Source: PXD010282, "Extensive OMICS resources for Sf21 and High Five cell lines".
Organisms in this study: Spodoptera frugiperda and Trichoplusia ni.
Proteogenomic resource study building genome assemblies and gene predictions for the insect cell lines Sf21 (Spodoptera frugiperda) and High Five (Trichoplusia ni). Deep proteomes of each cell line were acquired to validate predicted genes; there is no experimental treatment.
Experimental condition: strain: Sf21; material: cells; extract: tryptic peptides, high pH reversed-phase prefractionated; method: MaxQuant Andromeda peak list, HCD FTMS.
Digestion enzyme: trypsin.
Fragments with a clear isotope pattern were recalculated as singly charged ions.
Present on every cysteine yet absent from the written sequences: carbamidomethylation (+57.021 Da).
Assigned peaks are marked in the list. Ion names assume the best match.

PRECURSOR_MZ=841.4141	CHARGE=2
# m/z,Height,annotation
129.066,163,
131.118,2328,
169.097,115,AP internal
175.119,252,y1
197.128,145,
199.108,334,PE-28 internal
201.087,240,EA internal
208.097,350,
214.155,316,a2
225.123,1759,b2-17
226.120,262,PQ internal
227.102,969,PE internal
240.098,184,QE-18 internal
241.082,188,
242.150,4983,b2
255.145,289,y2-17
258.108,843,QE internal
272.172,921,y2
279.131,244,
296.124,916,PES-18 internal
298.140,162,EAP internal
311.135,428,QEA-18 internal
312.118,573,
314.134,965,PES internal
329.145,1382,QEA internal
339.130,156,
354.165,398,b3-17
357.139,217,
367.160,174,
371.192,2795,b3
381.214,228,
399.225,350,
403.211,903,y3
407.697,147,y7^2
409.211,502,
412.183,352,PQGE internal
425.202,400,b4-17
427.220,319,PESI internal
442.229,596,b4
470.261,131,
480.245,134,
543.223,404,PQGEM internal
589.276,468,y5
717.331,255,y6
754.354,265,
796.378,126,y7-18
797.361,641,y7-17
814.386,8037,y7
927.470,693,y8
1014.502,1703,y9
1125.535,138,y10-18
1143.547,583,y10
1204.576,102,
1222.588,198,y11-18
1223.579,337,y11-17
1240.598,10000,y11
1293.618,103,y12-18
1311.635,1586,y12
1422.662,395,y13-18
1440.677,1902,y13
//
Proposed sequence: LQEAPESIPQGEMPR
Probability correct: 99%
Runners-up: none found
Elemental formula: C71H116N20O25S
Monoisotopic mass: 1680.8141 Da
Neutral mass: 1680.814 Da
Order not fixed by the main ion series: L1-Q2, G11-E12